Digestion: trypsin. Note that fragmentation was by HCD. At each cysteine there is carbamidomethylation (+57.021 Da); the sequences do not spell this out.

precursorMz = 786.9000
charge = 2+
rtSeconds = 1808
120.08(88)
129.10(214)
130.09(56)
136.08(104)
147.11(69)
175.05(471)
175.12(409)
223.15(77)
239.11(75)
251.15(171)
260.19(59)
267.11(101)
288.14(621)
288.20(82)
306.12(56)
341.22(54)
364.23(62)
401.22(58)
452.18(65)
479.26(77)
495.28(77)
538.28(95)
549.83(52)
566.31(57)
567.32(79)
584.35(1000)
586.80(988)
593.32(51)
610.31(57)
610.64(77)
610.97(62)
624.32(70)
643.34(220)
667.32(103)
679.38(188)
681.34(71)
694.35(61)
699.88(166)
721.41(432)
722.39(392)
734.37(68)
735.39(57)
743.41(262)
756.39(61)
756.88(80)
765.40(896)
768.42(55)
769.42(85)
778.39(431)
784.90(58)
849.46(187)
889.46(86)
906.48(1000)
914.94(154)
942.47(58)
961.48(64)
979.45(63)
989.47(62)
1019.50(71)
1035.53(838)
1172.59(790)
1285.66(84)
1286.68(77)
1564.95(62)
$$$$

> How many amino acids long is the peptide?
Its length is 13 residues.

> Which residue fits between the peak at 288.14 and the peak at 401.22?
That is a gap of 113.08, so it matches leucine or isoleucine (L/I) (residue mass 113.08).

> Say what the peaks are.
175.12,y1
288.20,y2
584.35,y5
721.41,y6
849.46,y7
906.48,y8
1035.53,y9
1172.59,y10
586.80,y10++
1285.66,y11
643.34,y11++
699.88,y12++
175.05,b1
288.14,b2
401.22,b3
538.28,b4
667.32,b5
989.47,b8
567.32,y5-NH3
889.46,y8-NH3
778.39,p-NH3++
223.15,int LH-CO
239.11,int HE-CO
251.15,int LH
267.11,int HE
364.23,int LLH
452.18,int HEGQ

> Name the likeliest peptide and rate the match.
[Carbamyl]-MLLHEGQHPAQLR (confidence 0.90)

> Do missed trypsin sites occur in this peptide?
Zero.